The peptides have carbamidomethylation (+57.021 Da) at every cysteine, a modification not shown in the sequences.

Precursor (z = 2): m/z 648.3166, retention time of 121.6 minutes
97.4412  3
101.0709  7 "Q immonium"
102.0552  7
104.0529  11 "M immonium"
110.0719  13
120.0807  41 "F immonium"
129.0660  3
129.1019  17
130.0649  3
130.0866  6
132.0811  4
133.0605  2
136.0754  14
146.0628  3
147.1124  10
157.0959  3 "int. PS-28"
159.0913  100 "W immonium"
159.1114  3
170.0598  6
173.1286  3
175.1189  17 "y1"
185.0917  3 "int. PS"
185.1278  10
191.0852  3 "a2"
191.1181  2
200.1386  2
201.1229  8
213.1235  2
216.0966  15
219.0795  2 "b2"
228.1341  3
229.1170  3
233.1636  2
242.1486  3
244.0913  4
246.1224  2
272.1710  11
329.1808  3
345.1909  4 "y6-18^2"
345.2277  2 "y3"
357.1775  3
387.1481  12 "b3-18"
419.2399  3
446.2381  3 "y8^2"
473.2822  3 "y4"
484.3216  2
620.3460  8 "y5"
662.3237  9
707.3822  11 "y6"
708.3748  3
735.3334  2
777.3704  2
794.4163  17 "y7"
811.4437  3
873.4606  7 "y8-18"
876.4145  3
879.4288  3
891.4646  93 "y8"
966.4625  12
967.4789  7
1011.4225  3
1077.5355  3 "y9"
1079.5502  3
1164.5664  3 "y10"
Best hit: MSWPSSFQGLR
Confidence: high
Alternatives: -
Molecular formula: C58H86N16O16S
Monoisotopic mass: 1294.6128 Da
Precursor error: +4.5 ppm
Explained intensity: 61%
Cleavages seen: 9 of 10
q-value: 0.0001
From protein: Phosphodiesterase (Pde4d, E9PVU7)
Observed mass: 1294.619 Da

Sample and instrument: Sample origin: Mus musculus. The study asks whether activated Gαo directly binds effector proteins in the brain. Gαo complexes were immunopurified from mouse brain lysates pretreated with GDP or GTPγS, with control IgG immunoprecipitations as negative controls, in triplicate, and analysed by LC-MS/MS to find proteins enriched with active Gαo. Conditions of this sample: material: whole brain lysate immunoprecipitate; treatment: control IgG IP; extract: gel plug in-gel tryptic digest. Protein cleavage by trypsin. Measurements were performed with Q Exactive Plus as the instrument.